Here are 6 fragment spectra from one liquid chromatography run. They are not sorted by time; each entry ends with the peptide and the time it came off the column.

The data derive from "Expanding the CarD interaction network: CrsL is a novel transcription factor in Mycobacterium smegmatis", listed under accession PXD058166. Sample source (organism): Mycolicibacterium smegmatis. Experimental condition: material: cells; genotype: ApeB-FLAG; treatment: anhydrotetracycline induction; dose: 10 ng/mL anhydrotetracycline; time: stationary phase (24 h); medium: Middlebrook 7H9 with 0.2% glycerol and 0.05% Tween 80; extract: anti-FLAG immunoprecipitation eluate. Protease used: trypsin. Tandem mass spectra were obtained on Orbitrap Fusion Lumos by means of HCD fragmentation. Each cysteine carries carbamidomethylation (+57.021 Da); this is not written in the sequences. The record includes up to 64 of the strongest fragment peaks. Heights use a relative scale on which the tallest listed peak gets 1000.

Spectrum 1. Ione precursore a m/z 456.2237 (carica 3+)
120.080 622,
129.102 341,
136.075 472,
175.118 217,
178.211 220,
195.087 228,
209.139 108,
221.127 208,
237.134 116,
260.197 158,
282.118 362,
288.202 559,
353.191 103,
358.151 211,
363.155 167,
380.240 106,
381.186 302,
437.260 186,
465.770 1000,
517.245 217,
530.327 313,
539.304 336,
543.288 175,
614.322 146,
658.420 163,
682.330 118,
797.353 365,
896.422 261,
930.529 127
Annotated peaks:
Imm-Y 136.075
y1 175.118
internal YGH 358.151
y8++ 517.245
y5 682.330
y6 797.353
y7 896.422
Assignment: IYGHVDASYWR
Posterior probability: 0.99
Eluted at 30.8 min

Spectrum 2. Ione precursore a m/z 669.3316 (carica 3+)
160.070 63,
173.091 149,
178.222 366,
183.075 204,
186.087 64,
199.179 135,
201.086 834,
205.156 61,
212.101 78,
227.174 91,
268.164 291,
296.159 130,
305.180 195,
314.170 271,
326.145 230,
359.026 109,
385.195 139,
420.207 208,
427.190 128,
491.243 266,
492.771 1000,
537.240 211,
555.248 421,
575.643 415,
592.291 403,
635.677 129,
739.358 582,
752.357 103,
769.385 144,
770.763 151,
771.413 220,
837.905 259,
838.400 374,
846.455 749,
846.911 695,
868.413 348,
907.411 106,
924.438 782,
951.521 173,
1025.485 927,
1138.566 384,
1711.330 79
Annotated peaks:
a2 173.091
b2-H2O 183.075
internal GQ 186.087
b2 201.086
internal PGG 212.101
internal IPG 268.164
b3-H2O 296.159
y3 305.180
b3 314.170
internal PGGN 326.145
y4 420.207
internal PGGNT 427.190
y5 491.243
internal PGGNTQ 555.248
y6 592.291
y7 739.358
y17-H2O++ 837.905
y17-NH3++ 838.400
y17++ 846.911
b9 868.413
y9-NH3 907.411
y9 924.438
y10 1025.485
y11 1138.566
Assignment: EAIPGGNTQITGQFTADSAK
Posterior probability: 0.99
Eluted at 37.5 min

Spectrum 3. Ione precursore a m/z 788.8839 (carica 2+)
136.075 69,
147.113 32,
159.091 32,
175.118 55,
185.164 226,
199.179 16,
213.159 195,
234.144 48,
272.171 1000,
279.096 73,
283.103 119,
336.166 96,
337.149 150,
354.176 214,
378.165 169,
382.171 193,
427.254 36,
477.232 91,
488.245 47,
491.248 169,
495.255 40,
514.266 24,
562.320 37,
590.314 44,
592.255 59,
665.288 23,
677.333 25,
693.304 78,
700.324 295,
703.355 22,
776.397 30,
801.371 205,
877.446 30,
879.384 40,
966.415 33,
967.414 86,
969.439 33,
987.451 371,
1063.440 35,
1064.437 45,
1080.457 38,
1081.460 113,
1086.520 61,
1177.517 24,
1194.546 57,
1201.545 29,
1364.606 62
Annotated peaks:
Imm-Y 136.075
Imm-W 159.091
y1 175.118
a2 185.164
b2 213.159
y2 272.171
internal YD 279.096
internal VYD 378.165
internal VYDV 477.232
y4 488.245
b4 491.248
a5 562.320
b5 590.314
y6 700.324
b6 776.397
y7 801.371
b7 877.446
y8-H2O 969.439
y8 987.451
y9 1086.520
y10 1201.545
y11 1364.606
Assignment: IVYDVWTPDTDPR
Posterior probability: 0.99
Eluted at 47.5 min

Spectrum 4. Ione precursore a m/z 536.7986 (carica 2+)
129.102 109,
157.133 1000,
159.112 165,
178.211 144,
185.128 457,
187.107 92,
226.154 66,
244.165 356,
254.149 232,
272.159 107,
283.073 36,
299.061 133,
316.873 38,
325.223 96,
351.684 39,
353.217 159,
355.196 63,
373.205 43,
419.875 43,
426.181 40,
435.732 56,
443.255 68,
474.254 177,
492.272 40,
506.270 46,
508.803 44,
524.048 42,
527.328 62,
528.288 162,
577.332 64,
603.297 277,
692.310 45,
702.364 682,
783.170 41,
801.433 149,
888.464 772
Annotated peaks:
y1-H2O 129.102
a2 157.133
internal SV-CO 159.112
b2 185.128
internal SV 187.107
y2-H2O 226.154
y2 244.165
b3-H2O 254.149
b3 272.159
y6++ 351.684
b4-H2O 353.217
y3-H2O 355.196
y3 373.205
y8-H2O++ 435.732
y4 474.254
y9-H2O++ 492.272
p-NH3++ 528.288
y5 603.297
y6 702.364
y7 801.433
y8 888.464
Assignment: ALSVVETEPK
Posterior probability: 0.99
Eluted at 23.8 min

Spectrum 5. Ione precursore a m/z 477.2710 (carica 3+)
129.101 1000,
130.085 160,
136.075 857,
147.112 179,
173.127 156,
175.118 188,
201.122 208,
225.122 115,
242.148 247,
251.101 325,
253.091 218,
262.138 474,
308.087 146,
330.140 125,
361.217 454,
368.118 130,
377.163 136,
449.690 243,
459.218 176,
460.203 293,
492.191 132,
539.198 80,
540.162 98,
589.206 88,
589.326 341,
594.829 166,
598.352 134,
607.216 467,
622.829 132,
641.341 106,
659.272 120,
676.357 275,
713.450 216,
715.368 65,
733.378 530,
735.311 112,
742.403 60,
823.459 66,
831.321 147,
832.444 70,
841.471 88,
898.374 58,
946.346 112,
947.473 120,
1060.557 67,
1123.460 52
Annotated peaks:
y1 175.118
b2-NH3 225.122
b2 242.148
y3 361.217
y4-NH3 459.218
y5 589.326
y11++ 594.829
b5 598.352
y6 676.357
y7-H2O 715.368
y7 733.378
b8-H2O 823.459
y8 832.444
b8 841.471
y9 947.473
y10 1060.557
Assignment: LQKLDVGSLDSVR
Posterior probability: 0.99
Eluted at 33.4 min

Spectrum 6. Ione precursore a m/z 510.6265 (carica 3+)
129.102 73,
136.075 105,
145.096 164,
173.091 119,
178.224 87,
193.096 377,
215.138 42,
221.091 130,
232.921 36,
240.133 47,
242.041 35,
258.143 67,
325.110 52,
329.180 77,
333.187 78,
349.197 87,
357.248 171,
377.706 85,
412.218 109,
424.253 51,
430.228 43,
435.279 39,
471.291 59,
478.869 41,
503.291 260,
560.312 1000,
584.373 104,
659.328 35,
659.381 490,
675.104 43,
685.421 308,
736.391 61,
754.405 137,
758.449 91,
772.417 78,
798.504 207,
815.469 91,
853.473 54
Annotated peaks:
a2 145.096
b2 173.091
internal SAV-H2O 240.133
internal SAV 258.143
internal ASAV 329.180
y3 333.187
b5-H2O 412.218
y14+++ 424.253
b5 430.228
y5 503.291
y6 560.312
y7 659.381
b9-H2O 754.405
y8 758.449
b9 772.417
y9 815.469
b10-H2O 853.473
Assignment: TASAVIATGVVGGLASR
Posterior probability: 0.99
Eluted at 43.1 min